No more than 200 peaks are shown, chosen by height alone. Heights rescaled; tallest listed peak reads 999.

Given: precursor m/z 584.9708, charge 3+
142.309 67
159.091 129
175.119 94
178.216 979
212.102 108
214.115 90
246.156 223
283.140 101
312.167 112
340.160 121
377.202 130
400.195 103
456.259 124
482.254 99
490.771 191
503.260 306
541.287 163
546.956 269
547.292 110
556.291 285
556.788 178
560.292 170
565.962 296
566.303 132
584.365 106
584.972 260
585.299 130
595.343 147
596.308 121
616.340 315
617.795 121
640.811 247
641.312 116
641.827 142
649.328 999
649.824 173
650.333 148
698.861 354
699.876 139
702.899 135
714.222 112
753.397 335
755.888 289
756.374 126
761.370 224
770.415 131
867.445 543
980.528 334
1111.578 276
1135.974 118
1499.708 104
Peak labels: y1 +R = 175.119, y2 +A = 246.156, y4 +QE = 503.260, y5 +L = 616.340, y6 +H = 753.397, y6++ = 377.202, y7 +N = 867.445, y8 +I = 980.528, y8++ = 490.771, y9 +M = 1111.578, y9++ = 556.291, y10++ +W = 649.328, y11++ +V = 698.861, y12++ +N = 755.888, b3 +K[+114.0429]NV = 456.259, y8-NH3++ = 482.254, y10-NH3++ = 640.811, b2-NH3 = 340.160, precursor+++ = 584.972, internal NVW = 400.195, imm. W = 159.091, y9++ iso1 = 556.788, y10-NH3++ iso1 = 641.312, y10++ iso1 = 649.824
Likeliest peptide: K[+114.0429]NVWMINHLQEAR (very strong)
PTMs: a diglycine remnant of ubiquitin on K1; Calculated mass: 1751.8890 Da; Explained intensity: 57%; Bond coverage: 11 of 12; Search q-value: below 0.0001; Source protein: Palmitoyltransferase ZDHHC17 (ZDHHC17, Q8IUH5); Position in protein: 269-281; Protein's organism: Homo sapiens; Order taken from the database: Q10-E11

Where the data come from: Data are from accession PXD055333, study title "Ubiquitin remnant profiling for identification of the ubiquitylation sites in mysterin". Source species: Homo sapiens. HEK293T lysates trypsin-digested; K-ε-GG ubiquitin remnant peptides enriched (PTMScan kit); EASY-nLC 1200 C18 120-min gradient; Orbitrap Fusion Lumos DDA, HCD 30%. The sample: strain: HEK293T; material: cells; genotype: mysterin RZ finger mutant (H4509A) overexpression; extract: K-ε-GG ubiquitin remnant peptide enrichment. Cleaved with trypsin. Measured on Orbitrap Fusion Lumos (HCD).